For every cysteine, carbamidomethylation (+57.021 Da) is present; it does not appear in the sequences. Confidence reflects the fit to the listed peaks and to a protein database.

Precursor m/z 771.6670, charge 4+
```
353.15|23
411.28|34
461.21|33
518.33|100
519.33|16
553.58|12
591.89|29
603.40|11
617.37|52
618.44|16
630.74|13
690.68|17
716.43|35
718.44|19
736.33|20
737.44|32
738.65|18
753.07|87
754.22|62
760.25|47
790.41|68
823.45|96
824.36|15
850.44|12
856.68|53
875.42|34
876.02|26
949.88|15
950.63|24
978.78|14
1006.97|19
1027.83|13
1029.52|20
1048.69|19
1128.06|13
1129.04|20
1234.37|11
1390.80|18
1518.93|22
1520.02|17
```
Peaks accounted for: 461.21 y_4; 518.33 y_5 +G; 617.37 y_6 +V; 716.43 y_7 +V; 603.40 y_18³⁺; 1027.83 y_20²⁺ +TM(+15.99); 1029.52 b_10; 1390.80 b_13 +TM(+15.99)L; 1518.93 b_14 +K; 760.25 b_14²⁺; 949.88 b_18²⁺; 1006.97 b_19²⁺ +L; 1128.06 b_22²⁺ +GAD; 1234.37 b_24²⁺ +IV; 519.33 y_5 iso1; 618.44 y_6 iso1; 1520.02 b_14 iso1
Hits: {"VVM(+15.99)ASDLLALTM(+15.99)LKPPGELGADIVVGSAQR": "probable"}
Mods: oxidation on M3 and oxidation on M12
Share of listed intensity explained: 38%
Backbone bonds with an ion: 11 of 29
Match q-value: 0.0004
Neutral mass: 3082.639 Da

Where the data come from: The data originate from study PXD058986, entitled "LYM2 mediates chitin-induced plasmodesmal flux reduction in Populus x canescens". Source species: Populus tremula x Populus alba. Sample conditions: strain: INRA 717-1B4; material: leaf; extract: chitin bead affinity pull-down, SDS-PAGE gel slice in-gel tryptic digest. The peptides result from digestion with trypsin. Spectra were acquired on LTQ Orbitrap Velos. MS2 resolution: low (0.5 m/z tolerance).